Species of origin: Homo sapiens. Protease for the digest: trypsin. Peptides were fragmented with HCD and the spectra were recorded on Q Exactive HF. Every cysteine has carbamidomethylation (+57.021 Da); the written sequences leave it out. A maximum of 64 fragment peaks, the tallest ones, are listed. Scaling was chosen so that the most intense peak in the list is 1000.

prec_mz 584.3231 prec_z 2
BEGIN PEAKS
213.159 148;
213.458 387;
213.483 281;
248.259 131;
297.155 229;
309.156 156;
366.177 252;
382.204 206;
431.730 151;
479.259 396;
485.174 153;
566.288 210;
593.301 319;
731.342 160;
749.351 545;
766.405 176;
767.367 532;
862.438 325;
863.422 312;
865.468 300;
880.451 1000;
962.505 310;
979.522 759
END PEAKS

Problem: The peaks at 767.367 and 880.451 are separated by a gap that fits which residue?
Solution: For a gap of 113.084, the match is leucine or isoleucine (L/I), with residue mass 113.084.

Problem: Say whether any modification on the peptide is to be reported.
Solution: Yes; acetylation on K6.

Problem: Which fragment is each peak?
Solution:
m/z 309.156: b3
m/z 366.177: b4
m/z 593.301: b6
m/z 297.155: b6 2+
m/z 767.367: b8
m/z 880.451: b9
m/z 979.522: b10
m/z 749.351: b8-H2O
m/z 862.438: b9-H2O
m/z 863.422: b9-NH3
m/z 213.159: internal LV
m/z 479.259: internal PPGGK(ac)
m/z 566.288: internal PPGGK(ac)S

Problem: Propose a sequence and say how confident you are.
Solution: NPPGGK(ac)SSLVLG, probability 0.95

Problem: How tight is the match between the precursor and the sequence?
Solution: A theoretical m/z of 584.3220 puts the error at +1.8 ppm.

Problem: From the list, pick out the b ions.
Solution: b3, b4, b6, b8, b9 and b10.

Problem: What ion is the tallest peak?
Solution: What appears at m/z 880.451 is b9, namely the first 9 residues (NPPGGKSSL), charge 1+.

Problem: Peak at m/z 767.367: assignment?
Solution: m/z 767.367 corresponds to b8, i.e. the first 8 residues (NPPGGKSS), charge 1+.